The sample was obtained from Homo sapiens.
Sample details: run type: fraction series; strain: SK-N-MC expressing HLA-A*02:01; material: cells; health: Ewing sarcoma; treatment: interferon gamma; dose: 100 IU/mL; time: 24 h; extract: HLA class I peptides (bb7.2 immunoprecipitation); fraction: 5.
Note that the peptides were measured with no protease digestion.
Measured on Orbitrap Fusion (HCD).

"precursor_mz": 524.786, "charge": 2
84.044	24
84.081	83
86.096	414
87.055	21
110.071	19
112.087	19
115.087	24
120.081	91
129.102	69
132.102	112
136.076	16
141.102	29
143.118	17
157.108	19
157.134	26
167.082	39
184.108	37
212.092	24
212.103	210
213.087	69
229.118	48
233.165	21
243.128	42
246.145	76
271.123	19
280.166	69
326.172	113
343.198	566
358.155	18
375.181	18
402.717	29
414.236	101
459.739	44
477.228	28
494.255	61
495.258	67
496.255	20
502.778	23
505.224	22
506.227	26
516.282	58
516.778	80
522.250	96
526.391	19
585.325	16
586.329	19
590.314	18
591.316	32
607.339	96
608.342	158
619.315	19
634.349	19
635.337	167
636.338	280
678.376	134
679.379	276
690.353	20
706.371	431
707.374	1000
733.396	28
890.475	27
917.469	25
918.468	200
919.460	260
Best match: RMSFIAPNL (prob. 99%)
Modifications: none
Monoisotopic mass: 1047.5535 Da
Explained intensity: 42%
Source protein: U4/U6 small nuclear ribonucleoprotein Prp31 (PRPF31, Q8WWY3)
Organism: Homo sapiens
Precursor neutral mass: 1047.557 Da
Stretches of unproven order: R1-S3
Labelled peaks:
84.044	24 <n/a>
84.081	83 <n/a>
86.096	414 <imm(L/I)>
87.055	21 <imm(N)>
110.071	19 <n/a>
112.087	19 <imm(R-17)>
115.087	24 <n/a>
120.081	91 <imm(F)>
129.102	69 <n/a>
132.102	112 <y1>
136.076	16 <n/a>
141.102	29 <n/a>
143.118	17 <n/a>
157.108	19 <n/a>
157.134	26 <n/a>
167.082	39 <n/a>
184.108	37 <n/a>
212.092	24 <n/a>
212.103	210 <n/a>
213.087	69 <n/a>
229.118	48 <y2-17>
233.165	21 <n/a>
243.128	42 <n/a>
246.145	76 <y2>
271.123	19 <b2-17>
280.166	69 <n/a>
326.172	113 <y3-17>
343.198	566 <y3>
358.155	18 <b3-17>
375.181	18 <b3>
402.717	29 <n/a>
414.236	101 <y4>
459.739	44 <n/a>
477.228	28 <n/a>
494.255	61 <a4>
495.258	67 <n/a>
496.255	20 <n/a>
502.778	23 <n/a>
505.224	22 <b4-17>
506.227	26 <n/a>
516.282	58 <n/a>
516.778	80 <n/a>
522.250	96 <b4>
526.391	19 <n/a>
585.325	16 <n/a>
586.329	19 <n/a>
590.314	18 <n/a>
591.316	32 <n/a>
607.339	96 <a5>
608.342	158 <n/a>
619.315	19 <n/a>
634.349	19 <n/a>
635.337	167 <b5>
636.338	280 <n/a>
678.376	134 <a6>
679.379	276 <n/a>
690.353	20 <n/a>
706.371	431 <b6>
707.374	1000 <n/a>
733.396	28 <n/a>
890.475	27 <n/a>
917.469	25 <b8>
918.468	200 <n/a>
919.460	260 <n/a>